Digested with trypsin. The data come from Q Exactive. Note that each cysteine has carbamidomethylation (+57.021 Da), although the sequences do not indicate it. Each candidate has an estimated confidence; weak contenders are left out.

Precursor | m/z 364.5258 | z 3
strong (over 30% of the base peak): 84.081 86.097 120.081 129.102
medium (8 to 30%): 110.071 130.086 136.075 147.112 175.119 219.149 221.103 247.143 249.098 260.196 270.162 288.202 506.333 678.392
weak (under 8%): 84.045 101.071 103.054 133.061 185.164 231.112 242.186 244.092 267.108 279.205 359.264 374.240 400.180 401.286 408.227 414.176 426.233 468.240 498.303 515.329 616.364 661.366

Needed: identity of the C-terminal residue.
R = arginine.

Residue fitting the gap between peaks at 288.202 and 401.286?
The gap comes to 113.084. The residue that fits is leucine or isoleucine (L/I), residue mass 113.084.

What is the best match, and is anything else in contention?
1. FEHYNLIR: 99%

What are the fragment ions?
| m/z | ion |
|---|---|
| 120.081 | immonium F |
| 86.097 | immonium L/I |
| 110.071 | immonium H |
| 136.075 | immonium Y |
| 175.119 | y1 |
| 678.392 | y5 |
| 249.098 | int(EH-H2O) |
| 288.202 | y2 |
| 84.045 | immonium E-H2O |
| 515.329 | y4 |
| 401.286 | y3 |
| 267.108 | int(EH) |
| 408.227 | y6++ |
| 414.176 | b3 |
| 661.366 | y5-NH3 |
| 498.303 | y4-NH3 |

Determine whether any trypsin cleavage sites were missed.
The peptide contains none.

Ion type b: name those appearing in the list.
b3.

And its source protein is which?
Large ribosomal subunit protein uL16m (MEDL_21705, A0A8S3RL38), residues 141 to 148.